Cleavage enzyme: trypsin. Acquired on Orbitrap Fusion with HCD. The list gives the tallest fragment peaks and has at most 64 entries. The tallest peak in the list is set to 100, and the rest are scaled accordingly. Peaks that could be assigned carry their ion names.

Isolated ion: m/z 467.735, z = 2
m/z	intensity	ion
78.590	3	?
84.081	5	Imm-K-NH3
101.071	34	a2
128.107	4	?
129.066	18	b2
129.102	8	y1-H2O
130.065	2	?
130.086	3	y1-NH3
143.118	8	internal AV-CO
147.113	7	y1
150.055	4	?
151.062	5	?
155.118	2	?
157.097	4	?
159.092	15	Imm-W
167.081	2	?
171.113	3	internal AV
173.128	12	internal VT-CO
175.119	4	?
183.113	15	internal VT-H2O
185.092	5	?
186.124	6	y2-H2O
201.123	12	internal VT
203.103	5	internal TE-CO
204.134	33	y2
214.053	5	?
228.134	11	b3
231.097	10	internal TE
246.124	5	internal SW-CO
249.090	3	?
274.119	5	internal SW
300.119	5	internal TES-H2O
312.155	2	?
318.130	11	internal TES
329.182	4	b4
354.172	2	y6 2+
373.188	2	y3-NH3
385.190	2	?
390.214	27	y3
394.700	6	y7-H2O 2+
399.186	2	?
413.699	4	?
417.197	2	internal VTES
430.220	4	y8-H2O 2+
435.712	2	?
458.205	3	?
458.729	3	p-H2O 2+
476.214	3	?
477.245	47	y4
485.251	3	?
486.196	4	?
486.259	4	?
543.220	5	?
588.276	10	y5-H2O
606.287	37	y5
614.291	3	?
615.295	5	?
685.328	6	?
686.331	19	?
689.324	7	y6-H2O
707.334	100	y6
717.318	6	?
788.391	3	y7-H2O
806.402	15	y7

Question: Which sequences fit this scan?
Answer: GAVTESWGK, probability 99%

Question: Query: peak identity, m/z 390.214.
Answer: For m/z 390.214, the assignment is y3: the last 3 residues (WGK), charge 1+.